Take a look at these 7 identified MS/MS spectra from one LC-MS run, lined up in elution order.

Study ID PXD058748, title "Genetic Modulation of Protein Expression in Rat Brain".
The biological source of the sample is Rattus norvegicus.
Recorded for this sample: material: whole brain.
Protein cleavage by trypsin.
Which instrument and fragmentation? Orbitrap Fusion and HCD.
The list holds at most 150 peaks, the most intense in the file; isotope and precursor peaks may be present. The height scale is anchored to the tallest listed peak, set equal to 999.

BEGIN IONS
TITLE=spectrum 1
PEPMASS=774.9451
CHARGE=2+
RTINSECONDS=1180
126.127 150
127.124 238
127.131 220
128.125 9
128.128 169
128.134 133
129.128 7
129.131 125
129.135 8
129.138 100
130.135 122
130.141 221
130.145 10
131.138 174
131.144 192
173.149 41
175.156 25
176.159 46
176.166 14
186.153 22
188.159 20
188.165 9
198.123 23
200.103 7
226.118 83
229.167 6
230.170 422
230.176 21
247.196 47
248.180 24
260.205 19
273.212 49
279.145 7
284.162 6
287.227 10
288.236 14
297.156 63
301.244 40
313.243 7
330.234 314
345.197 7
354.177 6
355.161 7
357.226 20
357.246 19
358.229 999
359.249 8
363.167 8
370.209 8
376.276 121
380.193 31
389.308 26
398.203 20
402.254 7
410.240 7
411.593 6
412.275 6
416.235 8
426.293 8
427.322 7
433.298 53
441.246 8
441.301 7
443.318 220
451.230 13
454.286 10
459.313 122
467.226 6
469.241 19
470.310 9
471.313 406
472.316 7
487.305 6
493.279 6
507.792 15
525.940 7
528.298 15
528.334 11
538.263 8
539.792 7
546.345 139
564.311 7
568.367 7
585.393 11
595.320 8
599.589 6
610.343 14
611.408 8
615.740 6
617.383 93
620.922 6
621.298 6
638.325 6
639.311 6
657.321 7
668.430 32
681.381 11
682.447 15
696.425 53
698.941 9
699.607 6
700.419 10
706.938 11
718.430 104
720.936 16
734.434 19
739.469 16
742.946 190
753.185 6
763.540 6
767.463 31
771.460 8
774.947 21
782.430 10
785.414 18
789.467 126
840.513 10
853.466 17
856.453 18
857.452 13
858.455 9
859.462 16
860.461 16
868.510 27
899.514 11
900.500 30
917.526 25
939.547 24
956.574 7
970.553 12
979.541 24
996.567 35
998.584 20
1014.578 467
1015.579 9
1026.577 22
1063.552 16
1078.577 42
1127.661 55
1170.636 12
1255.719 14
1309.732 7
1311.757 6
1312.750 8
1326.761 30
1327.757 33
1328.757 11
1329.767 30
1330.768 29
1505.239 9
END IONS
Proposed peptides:
1. (tmt)-QIPQATASM(ox)K(tmt): 0.99
Chemical formula: C61[13C]8H119N15[15N]2O20S
Calculated monoisotopic mass: 1547.8747 Da
Error: +0.6 ppm
Bond coverage: 9 of 9
Protein: D-3-phosphoglycerate dehydrogenase (Phgdh, O08651)
Taxon: Rattus norvegicus
Neutral mass: 1547.876 Da
Order not shown by the fragments: none
Identified fragments:
mz,ion
126.127,reporter ion
127.124,reporter ion
127.131,reporter ion
128.125,reporter ion
128.128,reporter ion
128.134,reporter ion
129.128,reporter ion
129.131,reporter ion
129.135,reporter ion
129.138,reporter ion
130.135,reporter ion
130.141,reporter ion
130.145,reporter ion
131.138,reporter ion
131.144,reporter ion
198.123,PQ-28 internal
200.103,QA internal
226.118,PQ internal
230.170,tag ion
297.156,PQA internal
330.234,a1
358.229,b1
359.249,y1-17
376.276,y1
398.203,PQAT internal
410.240,IPQA internal
443.318,a2
454.286,b2-17
459.313,y2-64
469.241,PQATA internal
471.313,b2
472.316,b2 iso1
507.792,y8-64^2
539.792,y8^2
546.345,y3-64
568.367,b3
610.343,y3
617.383,y4-64
668.430,a4
681.381,y4
696.425,b4
718.430,y5-64
739.469,a5
742.946,precursor-64^2
767.463,b5
774.947,precursor^2
782.430,y5
789.467,y6-64
840.513,a6
853.466,y6
868.510,b6
917.526,y7-64
939.547,b7
998.584,a8
1014.578,y8-64
1015.579,y8-64 iso1
1026.577,b8
1078.577,y8
1127.661,y9-64

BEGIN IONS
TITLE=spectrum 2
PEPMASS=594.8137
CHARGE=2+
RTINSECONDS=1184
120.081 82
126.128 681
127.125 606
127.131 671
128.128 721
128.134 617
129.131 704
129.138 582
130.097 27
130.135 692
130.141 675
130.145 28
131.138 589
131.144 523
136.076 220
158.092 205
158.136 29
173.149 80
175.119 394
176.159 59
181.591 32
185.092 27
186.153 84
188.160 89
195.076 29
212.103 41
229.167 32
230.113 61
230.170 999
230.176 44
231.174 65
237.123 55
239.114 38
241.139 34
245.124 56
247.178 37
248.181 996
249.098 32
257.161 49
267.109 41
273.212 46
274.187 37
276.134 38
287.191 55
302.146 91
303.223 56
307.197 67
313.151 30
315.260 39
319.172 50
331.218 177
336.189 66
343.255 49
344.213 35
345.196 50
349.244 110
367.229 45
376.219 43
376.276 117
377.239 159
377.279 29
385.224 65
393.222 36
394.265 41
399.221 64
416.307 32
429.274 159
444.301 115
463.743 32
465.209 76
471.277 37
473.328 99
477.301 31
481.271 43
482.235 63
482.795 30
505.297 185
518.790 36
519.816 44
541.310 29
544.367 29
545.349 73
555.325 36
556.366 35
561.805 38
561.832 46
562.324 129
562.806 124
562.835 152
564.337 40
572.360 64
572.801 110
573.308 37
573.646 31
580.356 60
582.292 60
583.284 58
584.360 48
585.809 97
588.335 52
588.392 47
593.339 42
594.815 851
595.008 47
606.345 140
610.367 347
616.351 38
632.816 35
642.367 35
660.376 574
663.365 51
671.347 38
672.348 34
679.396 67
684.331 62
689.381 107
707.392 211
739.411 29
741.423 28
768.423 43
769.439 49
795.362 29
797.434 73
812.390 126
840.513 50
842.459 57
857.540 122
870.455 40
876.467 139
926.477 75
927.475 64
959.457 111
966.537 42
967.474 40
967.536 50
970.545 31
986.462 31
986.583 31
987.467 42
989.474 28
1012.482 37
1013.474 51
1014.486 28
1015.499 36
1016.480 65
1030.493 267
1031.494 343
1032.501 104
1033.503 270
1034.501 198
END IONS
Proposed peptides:
1. (tmt)-FQTTYGSR: 0.99
Chemical formula: C50[13C]4H82N13[15N]O16
Calculated monoisotopic mass: 1187.6138 Da
Error: -0.8 ppm
Bond coverage: 6 of 7
Neutral mass: 1187.613 Da
Order not shown by the fragments: G6-S7
Identified fragments:
mz,ion
120.081,Imm-F
126.128,reporter ion
127.125,reporter ion
127.131,reporter ion
128.128,reporter ion
128.134,reporter ion
129.131,reporter ion
129.138,reporter ion
130.135,reporter ion
130.141,reporter ion
130.145,reporter ion
131.138,reporter ion
131.144,reporter ion
136.076,Imm-Y
158.092,y1-17
175.119,y1
230.170,tag ion
231.174,tag ion iso1
245.124,y2-17
302.146,y3-17
319.172,y3
349.244,a1
377.239,b1
465.209,y4-17
477.301,a2
482.235,y4
505.297,b2
583.284,y5
585.809,precursor-18^2
588.335,b3-18
594.815,precursor^2
606.345,b3
679.396,a4
684.331,y6
689.381,b4-18
707.392,b4
795.362,y7-17
812.390,y7
842.459,a5
870.455,b5

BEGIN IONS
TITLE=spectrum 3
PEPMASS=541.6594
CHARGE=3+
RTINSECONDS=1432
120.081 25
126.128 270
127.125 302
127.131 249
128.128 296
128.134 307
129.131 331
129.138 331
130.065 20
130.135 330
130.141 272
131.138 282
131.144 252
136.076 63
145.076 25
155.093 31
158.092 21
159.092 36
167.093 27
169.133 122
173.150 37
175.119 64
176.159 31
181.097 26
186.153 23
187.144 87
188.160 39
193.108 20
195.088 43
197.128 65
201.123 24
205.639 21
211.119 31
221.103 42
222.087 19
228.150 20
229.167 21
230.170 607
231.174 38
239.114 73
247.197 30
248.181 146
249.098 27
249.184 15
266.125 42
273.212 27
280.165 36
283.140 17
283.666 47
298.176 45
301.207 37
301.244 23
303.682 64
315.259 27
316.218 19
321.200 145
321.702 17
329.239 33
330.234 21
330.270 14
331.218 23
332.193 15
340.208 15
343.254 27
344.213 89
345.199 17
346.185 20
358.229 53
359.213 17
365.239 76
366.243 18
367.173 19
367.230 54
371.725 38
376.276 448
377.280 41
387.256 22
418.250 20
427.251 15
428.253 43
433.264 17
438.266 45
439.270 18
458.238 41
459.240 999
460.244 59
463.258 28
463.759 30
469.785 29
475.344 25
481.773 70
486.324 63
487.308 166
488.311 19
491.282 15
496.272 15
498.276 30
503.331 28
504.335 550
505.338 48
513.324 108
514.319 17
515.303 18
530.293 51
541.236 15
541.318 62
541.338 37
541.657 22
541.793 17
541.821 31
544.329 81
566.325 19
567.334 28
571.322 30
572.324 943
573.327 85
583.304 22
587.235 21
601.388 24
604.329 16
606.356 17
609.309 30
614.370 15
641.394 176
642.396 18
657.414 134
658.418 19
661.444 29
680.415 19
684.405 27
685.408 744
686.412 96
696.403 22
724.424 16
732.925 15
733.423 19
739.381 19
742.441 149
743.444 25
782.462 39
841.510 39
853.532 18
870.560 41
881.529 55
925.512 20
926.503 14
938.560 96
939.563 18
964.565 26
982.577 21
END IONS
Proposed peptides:
1. (tmt)-NDLIPVTHQK(tmt): 0.99
Chemical formula: C67[13C]8H125N17[15N]2O20
Calculated monoisotopic mass: 1621.9557 Da
Error: +0.4 ppm
Bond coverage: 9 of 9
Protein: Protocadherin 9 (Pcdh9, A0A8I5ZK96)
Taxon: Rattus norvegicus
Neutral mass: 1621.956 Da
Order not shown by the fragments: none
Identified fragments:
mz,ion
126.128,reporter ion
127.125,reporter ion
127.131,reporter ion
128.128,reporter ion
128.134,reporter ion
129.131,reporter ion
129.138,reporter ion
130.135,reporter ion
130.141,reporter ion
131.138,reporter ion
131.144,reporter ion
169.133,PV-28 internal
197.128,PV internal
201.123,VT internal
211.119,TH-28 internal
221.103,TH-18 internal
230.170,tag ion
231.174,tag ion iso1
239.114,TH internal
266.125,HQ internal
280.165,PVT-18 internal
298.176,PVT internal
316.218,a1
321.200,y3^2
321.702,y3^2 iso1
344.213,b1
367.173,THQ internal
371.725,y4^2
376.276,y1
377.280,y1 iso1
459.240,b2
460.244,b2 iso1
469.785,y6^2
486.324,y2-18
487.308,y2-17
488.311,y2-17 iso1
504.335,y2
505.338,y2 iso1
541.657,precursor^3
544.329,a3
572.324,b3
573.327,b3 iso1
641.394,y3
642.396,y3 iso1
657.414,a4
658.418,a4 iso1
685.408,b4
686.412,b4 iso1
724.424,y4-18
742.441,y4
743.444,y4 iso1
782.462,b5
841.510,y5
853.532,a6
881.529,b6
938.560,y6
939.563,y6 iso1
964.565,b7-18
982.577,b7

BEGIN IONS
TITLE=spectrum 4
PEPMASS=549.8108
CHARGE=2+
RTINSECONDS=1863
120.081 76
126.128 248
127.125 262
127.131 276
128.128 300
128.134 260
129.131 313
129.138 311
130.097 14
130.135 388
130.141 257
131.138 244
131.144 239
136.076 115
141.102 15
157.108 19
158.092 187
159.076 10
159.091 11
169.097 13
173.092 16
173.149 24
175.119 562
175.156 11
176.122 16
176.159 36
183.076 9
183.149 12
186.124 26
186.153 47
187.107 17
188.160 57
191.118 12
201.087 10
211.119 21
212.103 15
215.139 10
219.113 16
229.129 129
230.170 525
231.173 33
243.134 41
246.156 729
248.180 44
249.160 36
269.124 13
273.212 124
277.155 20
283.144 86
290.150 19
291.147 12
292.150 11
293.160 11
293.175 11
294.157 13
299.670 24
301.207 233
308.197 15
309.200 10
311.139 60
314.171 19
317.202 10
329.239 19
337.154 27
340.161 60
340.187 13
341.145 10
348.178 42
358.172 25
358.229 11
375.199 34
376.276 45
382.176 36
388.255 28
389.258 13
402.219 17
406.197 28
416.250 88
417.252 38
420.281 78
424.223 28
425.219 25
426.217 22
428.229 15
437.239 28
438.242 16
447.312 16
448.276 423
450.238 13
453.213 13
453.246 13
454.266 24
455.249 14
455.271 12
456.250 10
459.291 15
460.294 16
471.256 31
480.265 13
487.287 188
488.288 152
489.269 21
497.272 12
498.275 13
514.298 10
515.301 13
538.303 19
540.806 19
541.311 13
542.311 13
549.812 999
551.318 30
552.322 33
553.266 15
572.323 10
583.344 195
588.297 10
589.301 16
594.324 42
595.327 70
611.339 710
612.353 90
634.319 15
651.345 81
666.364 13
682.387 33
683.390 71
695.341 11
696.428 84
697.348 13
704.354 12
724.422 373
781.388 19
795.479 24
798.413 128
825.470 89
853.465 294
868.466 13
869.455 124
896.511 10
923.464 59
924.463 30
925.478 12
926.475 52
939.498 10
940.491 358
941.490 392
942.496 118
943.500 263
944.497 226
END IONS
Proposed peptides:
1. (tmt)-AFYLEAR: 0.99
Chemical formula: C49[13C]4H80N11[15N]O13
Calculated monoisotopic mass: 1097.6072 Da
Error: -0.2 ppm
Bond coverage: 6 of 6
Protein: Protein THEM6 (Them6, Q5XIE1)
Taxon: Rattus norvegicus
Neutral mass: 1097.607 Da
Order not shown by the fragments: none
Identified fragments:
mz,ion
120.081,Imm-F
126.128,reporter ion
127.125,reporter ion
127.131,reporter ion
128.128,reporter ion
128.134,reporter ion
129.131,reporter ion
129.138,reporter ion
130.135,reporter ion
130.141,reporter ion
131.138,reporter ion
131.144,reporter ion
136.076,Imm-Y
157.108,y1-18
158.092,y1-17
173.092,EA-28 internal
175.119,y1
176.122,y1 iso1
183.076,EA-18 internal
201.087,EA internal
215.139,LE-28 internal
229.129,y2-17
230.170,tag ion
231.173,tag ion iso1
243.134,LE internal
246.156,y2
249.160,YL-28 internal
273.212,a1
277.155,YL internal
283.144,FY-28 internal
301.207,b1
311.139,FY internal
314.171,LEA internal
358.172,y3-17
375.199,y3
406.197,YLE internal
420.281,a2
424.223,FYL internal
448.276,b2
471.256,y4-17
540.806,precursor-18^2
541.311,precursor-18^2 iso1
549.812,precursor^2
553.266,FYLE internal
583.344,a3
611.339,b3
634.319,y5-17
651.345,y5
696.428,a4
724.422,b4
781.388,y6-17
798.413,y6
825.470,a5
853.465,b5

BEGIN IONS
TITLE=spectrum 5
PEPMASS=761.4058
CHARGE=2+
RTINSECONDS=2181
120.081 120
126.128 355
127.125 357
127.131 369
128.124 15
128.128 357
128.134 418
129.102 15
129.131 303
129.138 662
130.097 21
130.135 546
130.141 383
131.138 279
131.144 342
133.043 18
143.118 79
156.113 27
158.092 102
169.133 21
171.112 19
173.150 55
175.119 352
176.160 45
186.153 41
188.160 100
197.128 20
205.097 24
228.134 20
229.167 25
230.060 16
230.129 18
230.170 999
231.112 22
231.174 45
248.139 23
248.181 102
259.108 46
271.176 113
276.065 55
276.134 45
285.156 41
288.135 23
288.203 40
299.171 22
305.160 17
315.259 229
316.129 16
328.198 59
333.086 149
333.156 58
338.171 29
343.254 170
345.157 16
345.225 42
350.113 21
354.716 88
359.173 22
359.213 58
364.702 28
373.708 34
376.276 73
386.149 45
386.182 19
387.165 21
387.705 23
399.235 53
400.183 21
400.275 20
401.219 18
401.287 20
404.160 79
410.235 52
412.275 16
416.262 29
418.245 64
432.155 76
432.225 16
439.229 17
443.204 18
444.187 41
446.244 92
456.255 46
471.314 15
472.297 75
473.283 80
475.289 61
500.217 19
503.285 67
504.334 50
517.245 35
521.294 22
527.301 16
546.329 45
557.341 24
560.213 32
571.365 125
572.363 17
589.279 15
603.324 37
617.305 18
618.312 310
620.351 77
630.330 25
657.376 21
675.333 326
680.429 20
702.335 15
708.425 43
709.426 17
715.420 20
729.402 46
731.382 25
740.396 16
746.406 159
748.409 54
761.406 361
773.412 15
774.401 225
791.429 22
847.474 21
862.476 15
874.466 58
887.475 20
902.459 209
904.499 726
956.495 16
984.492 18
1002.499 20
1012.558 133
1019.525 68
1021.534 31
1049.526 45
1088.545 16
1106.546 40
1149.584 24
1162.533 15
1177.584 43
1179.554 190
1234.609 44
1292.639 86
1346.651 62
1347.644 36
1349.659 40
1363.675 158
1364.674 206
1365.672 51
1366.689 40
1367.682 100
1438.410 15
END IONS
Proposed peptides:
1. (tmt)-IC(cam)DGVQFGAGIR: 0.99
Chemical formula: C63[13C]4H109N18[15N]O19S
Calculated monoisotopic mass: 1520.7972 Da
Error: -0.1 ppm
Bond coverage: 11 of 11
Protein: Sorting and assembly machinery component 50 homolog (Samm50, Q6AXV4)
Taxon: Rattus norvegicus
Neutral mass: 1520.797 Da
Order not shown by the fragments: none
Identified fragments:
mz,ion
120.081,Imm-F
126.128,reporter ion
127.125,reporter ion
127.131,reporter ion
128.124,reporter ion
128.128,reporter ion
128.134,reporter ion
129.131,reporter ion
129.138,reporter ion
130.135,reporter ion
130.141,reporter ion
131.138,reporter ion
131.144,reporter ion
133.043,Imm-C(cam)
143.118,GI-28 internal
158.092,y1-17
171.112,GI internal
175.119,y1
205.097,FG internal
228.134,VQ internal
230.170,tag ion
231.174,tag ion iso1
248.139,QF-28 internal
271.176,y2-17
276.065,C(cam)D internal
276.134,QF internal
285.156,GVQ internal
288.203,y2
299.171,GAGI internal
315.259,a1
328.198,y3-17
333.086,C(cam)DG internal
333.156,QFG internal
343.254,b1
345.225,y3
399.235,y4-17
400.183,DGVQ internal
416.262,y4
432.155,C(cam)DGV internal
432.225,GVQF internal
456.255,y5-17
473.283,y5
475.289,a2
503.285,b2
603.324,y6-17
618.312,b3
620.351,y6
675.333,b4
731.382,y7-17
746.406,a5
748.409,y7
761.406,precursor^2
774.401,b5
847.474,y8
874.466,a6
887.475,y9-17
902.459,b6
904.499,y9
1002.499,y10-17
1019.525,y10
1021.534,a7
1049.526,b7
1088.545,b8-18
1106.546,b8
1149.584,a9
1162.533,y11-17
1177.584,b9
1179.554,y11
1234.609,b10

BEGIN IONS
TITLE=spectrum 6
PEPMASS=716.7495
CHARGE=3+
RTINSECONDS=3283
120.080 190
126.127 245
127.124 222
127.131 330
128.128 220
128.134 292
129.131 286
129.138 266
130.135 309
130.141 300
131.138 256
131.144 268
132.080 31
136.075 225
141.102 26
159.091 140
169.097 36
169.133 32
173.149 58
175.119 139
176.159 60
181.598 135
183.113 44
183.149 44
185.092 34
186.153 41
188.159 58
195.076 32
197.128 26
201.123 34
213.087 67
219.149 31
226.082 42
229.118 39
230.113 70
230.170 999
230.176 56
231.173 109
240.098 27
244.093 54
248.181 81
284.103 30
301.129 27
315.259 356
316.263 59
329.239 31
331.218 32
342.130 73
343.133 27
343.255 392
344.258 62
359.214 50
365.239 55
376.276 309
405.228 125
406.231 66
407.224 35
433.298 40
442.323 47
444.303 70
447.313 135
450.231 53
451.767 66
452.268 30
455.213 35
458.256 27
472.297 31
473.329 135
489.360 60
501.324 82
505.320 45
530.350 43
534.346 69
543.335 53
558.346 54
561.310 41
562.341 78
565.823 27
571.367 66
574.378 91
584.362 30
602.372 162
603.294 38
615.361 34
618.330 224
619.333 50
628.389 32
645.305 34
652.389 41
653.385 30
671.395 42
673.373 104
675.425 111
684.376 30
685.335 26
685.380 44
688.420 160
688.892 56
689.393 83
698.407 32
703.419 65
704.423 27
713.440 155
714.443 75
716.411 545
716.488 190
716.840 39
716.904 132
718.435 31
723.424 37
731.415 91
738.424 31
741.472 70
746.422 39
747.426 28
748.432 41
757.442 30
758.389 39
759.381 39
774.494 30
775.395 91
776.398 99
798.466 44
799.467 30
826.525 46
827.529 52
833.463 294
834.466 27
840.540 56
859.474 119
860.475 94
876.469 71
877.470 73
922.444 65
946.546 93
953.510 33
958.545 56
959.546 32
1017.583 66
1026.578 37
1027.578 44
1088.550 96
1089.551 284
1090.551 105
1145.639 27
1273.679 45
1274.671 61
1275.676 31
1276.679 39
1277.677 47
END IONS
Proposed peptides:
1. (tmt)-IVEFDLAQQTVIDAK(tmt): 0.99
Chemical formula: C92[13C]8H164N20[15N]2O29
Calculated monoisotopic mass: 2147.2244 Da
Error: +1.1 ppm
Bond coverage: 13 of 14
Protein: Neurexophilin-1 (Nxph1, Q63366)
Taxon: Rattus norvegicus
Neutral mass: 2147.227 Da
Order not shown by the fragments: Q9-T10
Identified fragments:
mz,ion
120.080,Imm-F
126.127,reporter ion
127.124,reporter ion
127.131,reporter ion
128.128,reporter ion
128.134,reporter ion
129.131,reporter ion
129.138,reporter ion
130.135,reporter ion
130.141,reporter ion
131.138,reporter ion
131.144,reporter ion
230.170,tag ion
231.173,tag ion iso1
315.259,a1
316.263,a1 iso1
343.255,b1
344.258,b1 iso1
376.276,y1
442.323,b2
447.313,y2
562.341,y3
571.367,b3
675.425,y4
718.435,b4
774.494,y5
833.463,b5
834.466,b5 iso1
946.546,b6
1017.583,b7
1145.639,b8

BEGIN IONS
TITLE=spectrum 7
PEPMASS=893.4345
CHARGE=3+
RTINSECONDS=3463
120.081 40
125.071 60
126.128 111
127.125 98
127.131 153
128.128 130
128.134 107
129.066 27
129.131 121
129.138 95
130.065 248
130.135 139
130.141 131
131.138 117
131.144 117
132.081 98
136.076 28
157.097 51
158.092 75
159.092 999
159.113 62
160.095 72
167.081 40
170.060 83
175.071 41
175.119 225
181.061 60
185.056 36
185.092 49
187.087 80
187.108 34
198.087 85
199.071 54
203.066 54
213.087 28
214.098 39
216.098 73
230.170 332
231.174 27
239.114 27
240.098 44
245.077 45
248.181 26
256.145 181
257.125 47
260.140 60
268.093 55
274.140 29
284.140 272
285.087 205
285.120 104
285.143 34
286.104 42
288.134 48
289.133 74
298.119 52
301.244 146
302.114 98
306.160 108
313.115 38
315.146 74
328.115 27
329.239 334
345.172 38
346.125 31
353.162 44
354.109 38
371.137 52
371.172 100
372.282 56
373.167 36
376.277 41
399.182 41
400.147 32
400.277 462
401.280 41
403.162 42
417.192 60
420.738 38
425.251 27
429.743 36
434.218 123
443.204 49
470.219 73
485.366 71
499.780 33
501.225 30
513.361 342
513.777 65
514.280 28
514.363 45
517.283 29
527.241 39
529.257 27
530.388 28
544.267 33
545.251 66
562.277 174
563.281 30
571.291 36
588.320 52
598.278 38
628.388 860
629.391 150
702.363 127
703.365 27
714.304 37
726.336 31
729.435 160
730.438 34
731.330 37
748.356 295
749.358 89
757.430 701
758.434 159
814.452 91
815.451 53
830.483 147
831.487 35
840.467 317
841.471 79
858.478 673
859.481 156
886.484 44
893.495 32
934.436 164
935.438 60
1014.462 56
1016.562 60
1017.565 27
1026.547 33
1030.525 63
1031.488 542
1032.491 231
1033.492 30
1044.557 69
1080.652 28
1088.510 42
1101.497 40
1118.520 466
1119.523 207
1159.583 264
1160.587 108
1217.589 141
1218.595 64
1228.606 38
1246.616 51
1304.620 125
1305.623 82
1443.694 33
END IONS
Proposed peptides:
1. (tmt)-VAIDETWDSQSVSPWWQQMR: 0.99
Chemical formula: C117[13C]4H177N30[15N]O36S
Calculated monoisotopic mass: 2677.2798 Da
Error: +0.7 ppm
Bond coverage: 19 of 19
Neutral mass: 2677.282 Da
Order not shown by the fragments: none
Identified fragments:
mz,ion
126.128,reporter ion
127.125,reporter ion
127.131,reporter ion
128.128,reporter ion
128.134,reporter ion
129.131,reporter ion
129.138,reporter ion
130.135,reporter ion
130.141,reporter ion
131.138,reporter ion
131.144,reporter ion
157.097,SP-28 internal
158.092,y1-17
159.092,Imm-W
159.113,SV-28 internal
160.095,Imm-W iso1
167.081,SP-18 internal
175.071,DS-28 internal
175.119,y1
185.056,DS-18 internal
185.092,SP internal
187.108,SV internal
198.087,SQ-18 internal
203.066,DS internal
216.098,SQ internal
230.170,tag ion
231.174,tag ion iso1
245.077,DE internal
256.145,PW-28 internal
257.125,QQ internal
260.140,TW-28 internal
274.140,SVS internal
284.140,PW internal
285.143,PW internal iso1
288.134,TW internal
289.133,y2-17
301.244,a1
302.114,WD internal
306.160,y2
315.146,WQ internal
328.115,DET-18 internal
329.239,b1
345.172,WW-28 internal
346.125,DET internal
353.162,SPW-18 internal
371.172,SPW internal
372.282,a2
373.167,WW internal
400.277,b2
401.280,b2 iso1
403.162,TWD internal
417.192,y3-17
434.218,y3
443.204,WQQ internal
470.219,PWW internal
485.366,a3
501.225,WWQ internal
513.361,b3
514.363,b3 iso1
544.267,y4-18
545.251,y4-17
562.277,y4
563.281,y4 iso1
598.278,PWWQ internal
628.388,b4
629.391,b4 iso1
726.336,PWWQQ internal
729.435,a5
730.438,a5 iso1
731.330,y5-17
748.356,y5
749.358,y5 iso1
757.430,b5
758.434,b5 iso1
830.483,a6
831.487,a6 iso1
840.467,b6-18
841.471,b6-18 iso1
858.478,b6
859.481,b6 iso1
934.436,y6
935.438,y6 iso1
1014.462,y7-17
1016.562,a7
1017.565,a7 iso1
1026.547,b7-18
1031.488,y7
1032.491,y7 iso1
1033.492,y7 iso2
1044.557,b7
1101.497,y8-17
1118.520,y8
1119.523,y8 iso1
1159.583,b8
1160.587,b8 iso1
1217.589,y9
1218.595,y9 iso1
1228.606,b9-18
1246.616,b9
1304.620,y10
1305.623,y10 iso1
1443.694,b11-18